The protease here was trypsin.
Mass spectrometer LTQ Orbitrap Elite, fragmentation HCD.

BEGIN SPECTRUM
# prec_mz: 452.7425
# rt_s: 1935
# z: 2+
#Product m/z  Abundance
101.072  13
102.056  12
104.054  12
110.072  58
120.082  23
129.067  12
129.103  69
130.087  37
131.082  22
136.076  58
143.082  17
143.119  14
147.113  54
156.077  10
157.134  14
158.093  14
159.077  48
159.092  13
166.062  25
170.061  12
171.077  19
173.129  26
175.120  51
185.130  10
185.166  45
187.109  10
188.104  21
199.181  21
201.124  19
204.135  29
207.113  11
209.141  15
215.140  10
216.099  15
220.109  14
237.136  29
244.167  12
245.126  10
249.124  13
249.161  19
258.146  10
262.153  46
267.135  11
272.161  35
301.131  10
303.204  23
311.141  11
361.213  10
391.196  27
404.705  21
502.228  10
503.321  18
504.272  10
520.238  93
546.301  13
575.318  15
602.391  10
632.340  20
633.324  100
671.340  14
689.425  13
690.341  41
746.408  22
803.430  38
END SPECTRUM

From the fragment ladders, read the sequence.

The uncharged mass of the precursor at m/z 452.7425 (2+) is 903.470 Da.

y fragments, read from the C-terminus, starting with one water and one proton (19.018):
y1 175.120: +156.102 = R
y2 262.153: +87.033 = S
y3 391.196: +129.043 = E
y4 520.238: +129.042 = E
y5 633.324: +113.086 = L/I
y6 746.408: +113.084 = L/I
y7 803.430: +57.022 = G
Beyond the last y ion, up to the whole peptide (MH+): 101.05 = T

In the b series, reading runs from the N-terminus and begins at a proton (1.007):
b2 159.077: +158.070 = a gap that could be A + S, or G + T
b3 272.161: +113.084 = L/I

The sequence assigned to this spectrum is TGLIEESR, and its computed mass is 903.466 Da. The mass differences alone cannot distinguish L from I.

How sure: 99%
Peaks accounted for: 102.056 [imm(E)]; 131.082 [a2]; 158.093 [y1-17]; 159.077 [b2]; 175.120 [y1]; 244.167 [a3]; 245.126 [y2-17]; 262.153 [y2]; 272.161 [b3]; 391.196 [y3]; 502.228 [y4-18]; 520.238 [y4]; 633.324 [y5]; 746.408 [y6]; 803.430 [y7]